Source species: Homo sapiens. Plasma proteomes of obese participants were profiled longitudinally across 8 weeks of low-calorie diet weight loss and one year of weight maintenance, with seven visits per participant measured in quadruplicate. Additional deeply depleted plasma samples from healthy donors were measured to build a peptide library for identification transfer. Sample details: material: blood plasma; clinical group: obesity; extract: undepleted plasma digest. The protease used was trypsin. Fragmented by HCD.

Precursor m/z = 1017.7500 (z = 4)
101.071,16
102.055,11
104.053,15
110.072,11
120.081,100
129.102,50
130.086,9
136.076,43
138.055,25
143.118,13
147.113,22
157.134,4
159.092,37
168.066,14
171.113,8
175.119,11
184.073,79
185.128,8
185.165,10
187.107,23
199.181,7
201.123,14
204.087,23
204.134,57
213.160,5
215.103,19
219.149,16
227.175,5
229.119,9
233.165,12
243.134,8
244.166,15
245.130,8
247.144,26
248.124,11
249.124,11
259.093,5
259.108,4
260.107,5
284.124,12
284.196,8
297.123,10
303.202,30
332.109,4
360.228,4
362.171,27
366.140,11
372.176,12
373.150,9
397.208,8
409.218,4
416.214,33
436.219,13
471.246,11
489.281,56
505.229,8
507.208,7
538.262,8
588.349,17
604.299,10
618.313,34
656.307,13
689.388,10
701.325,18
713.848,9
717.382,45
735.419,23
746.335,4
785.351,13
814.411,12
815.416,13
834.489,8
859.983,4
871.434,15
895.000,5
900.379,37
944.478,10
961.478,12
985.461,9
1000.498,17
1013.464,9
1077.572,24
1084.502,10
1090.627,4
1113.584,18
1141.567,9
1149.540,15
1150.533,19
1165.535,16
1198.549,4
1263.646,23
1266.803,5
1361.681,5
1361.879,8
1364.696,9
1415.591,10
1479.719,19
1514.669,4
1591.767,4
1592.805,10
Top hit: FVIEEVPGELMQEDLATDDVMLLDTWDQVFVWVGK picked at isotope +1 0.90
Mods: none
Calculated mass: 4065.9632 Da
Cleavages seen: 18 of 34
From protein: Gelsolin (GSN, P06396)
Observed mass: 4066.971 Da (M+1 peak)
Residues the ladder does not order: F1-V2, P7-E9, M11-L22, D27-Q28
Annotated peaks:
147.113	y1
204.134	y2
303.202	y3
489.281	y4
588.349	y5
735.419	y6
834.489	y7
1077.572	y9
1263.646	y10
1364.696	y11
1479.719	y12
1592.805	y13
247.144	b2
360.228	b3
618.313	b5
717.382	b6
1000.498	b9
1113.584	b10
129.102	y1-H2O
130.086	y1-NH3
187.107	y2-NH3
219.149	a2
689.388	a6
284.124	int PGE
332.109	int TDD
372.176	int IEE
397.208	int PGEL
471.246	int VIEE
656.307	int PGELMQ
101.071	Imm-Q
102.055	Imm-E
104.053	Imm-M
120.081	Imm-F
159.092	Imm-W